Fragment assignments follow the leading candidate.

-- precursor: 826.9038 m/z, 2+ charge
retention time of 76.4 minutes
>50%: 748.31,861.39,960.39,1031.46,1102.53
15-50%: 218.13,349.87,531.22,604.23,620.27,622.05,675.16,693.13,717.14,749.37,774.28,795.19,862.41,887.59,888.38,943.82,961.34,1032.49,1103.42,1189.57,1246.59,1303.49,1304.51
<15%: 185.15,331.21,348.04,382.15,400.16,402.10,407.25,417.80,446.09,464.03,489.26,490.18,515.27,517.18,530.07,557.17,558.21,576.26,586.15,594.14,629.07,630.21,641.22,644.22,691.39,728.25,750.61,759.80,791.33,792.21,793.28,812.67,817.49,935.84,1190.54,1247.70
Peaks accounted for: 218.13 y2, 331.21 y3, 349.87 b3, 402.10 y4, 446.09 b5-H2O, 464.03 b5, 489.26 y5, 594.14 a7, 620.27 y6, 622.05 b7, 675.16 b8-H2O, 691.39 y7, 693.13 b8, 748.31 y8, 749.37 y8 isotope, 774.28 b9-H2O or y17-H2O++, 792.21 b9, 861.39 y9, 862.41 y9 isotope, 960.39 y10, 961.34 y10 isotope, 1031.46 y11, 1032.49 y11 isotope, 1102.53 y12, 1103.42 y12 isotope, 1189.57 y13, 1190.54 y13 isotope, 1246.59 y14, 1247.70 y14 isotope, 1303.49 y15
Rank 1: SDM(ox)GGSAAVIGAMSAIAK
Estimated probability: 0.99
Modified residues: oxidation on M3 | Elemental formula: C67H117N19O25S2 | Calculated mass: 1651.7909 Da | Precursor mass error: +1.3 ppm | Explained intensity: 66% | Backbone bonds with an ion: 14 of 17 | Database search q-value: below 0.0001 | From protein: Probable cytosol aminopeptidase (pepA, D6GTC0) | Neutral mass: 1651.793 Da

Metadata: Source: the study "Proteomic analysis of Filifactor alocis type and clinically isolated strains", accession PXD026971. The sample was sourced from Filifactor alocis. Sample details: material: cells; medium: fastidious anaerobe agar; time: 3 days; extract: tryptic digest (PreOmics iST). Enzyme used for proteolysis: trypsin. The measurements used Orbitrap Fusion as the mass spectrometer and HCD for fragmentation. Expect fragment mass errors of up to 0.5 m/z.